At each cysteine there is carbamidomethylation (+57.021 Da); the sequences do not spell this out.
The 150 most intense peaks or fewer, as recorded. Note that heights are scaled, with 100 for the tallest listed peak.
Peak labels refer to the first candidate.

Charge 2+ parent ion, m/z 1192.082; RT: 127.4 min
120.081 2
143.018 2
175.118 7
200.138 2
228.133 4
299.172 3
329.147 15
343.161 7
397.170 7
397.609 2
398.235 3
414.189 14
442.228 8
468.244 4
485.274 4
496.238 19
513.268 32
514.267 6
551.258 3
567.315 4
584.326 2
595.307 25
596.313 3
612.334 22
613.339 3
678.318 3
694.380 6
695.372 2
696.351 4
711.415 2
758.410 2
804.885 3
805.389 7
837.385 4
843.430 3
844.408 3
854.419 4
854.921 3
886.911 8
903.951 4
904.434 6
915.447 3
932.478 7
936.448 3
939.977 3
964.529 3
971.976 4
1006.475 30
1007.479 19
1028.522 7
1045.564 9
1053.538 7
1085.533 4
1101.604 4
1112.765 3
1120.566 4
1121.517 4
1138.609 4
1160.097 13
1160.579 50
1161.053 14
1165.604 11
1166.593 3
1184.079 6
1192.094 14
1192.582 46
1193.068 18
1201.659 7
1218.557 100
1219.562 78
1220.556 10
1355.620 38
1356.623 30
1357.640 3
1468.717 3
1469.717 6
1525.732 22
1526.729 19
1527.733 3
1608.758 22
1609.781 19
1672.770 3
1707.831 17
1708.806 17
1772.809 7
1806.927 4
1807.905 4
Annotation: 175.118 y1 +R; 595.307 y4 +SFW; 696.351 y5 +T; 843.430 y6 +F; 1006.475 y7 +Y; 1121.517 y8 +D; 1218.557 y9 +P; 1355.620 y10 +H; 678.318 y10^2; 1468.717 y11 +L; 1525.732 y12 +G; 1672.770 y13 +M(+15.99); 329.147 b3 +VDN; 442.228 b4 +L; 513.268 b5 +A; 612.334 b6 +V; 711.415 b7 +V; 915.447 b9 +M(+15.99)G; 1165.604 b11 +LH; 844.408 b15^2; 1608.758 y13-CH4SO; 1707.831 y14-CH4SO; 496.238 b5-NH3; 694.380 b7-NH3; 1101.604 b11-CH4SO; 485.274 a5; 299.172 int. NLA; 343.161 int. DNL; 120.081 imm. F; 514.267 b5 iso1; 596.313 y4 iso1; 613.339 b6 iso1; 1007.479 y7 iso1; 1219.562 y9 iso1; 1220.556 y9 iso2; 1356.623 y10 iso1; 1526.729 y12 iso1; 1527.733 y12 iso2
Best hit: VDNLAVVM(+15.99)GLHPDYFTSFWR (0.99)
Modifications: oxidation on M8
Theoretical neutral mass: 2382.1467 Da
Cleavages seen: 15 of 19
Protein: Sestrin-2 (SESN2, P58004)
Location: 76-95
Species: Homo sapiens
Neutral mass: 2382.149 Da

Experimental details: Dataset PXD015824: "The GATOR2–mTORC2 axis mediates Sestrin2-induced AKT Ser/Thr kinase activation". Sample species: Homo sapiens. Proteins were proteolysed with trypsin. Acquired on Orbitrap Fusion with HCD.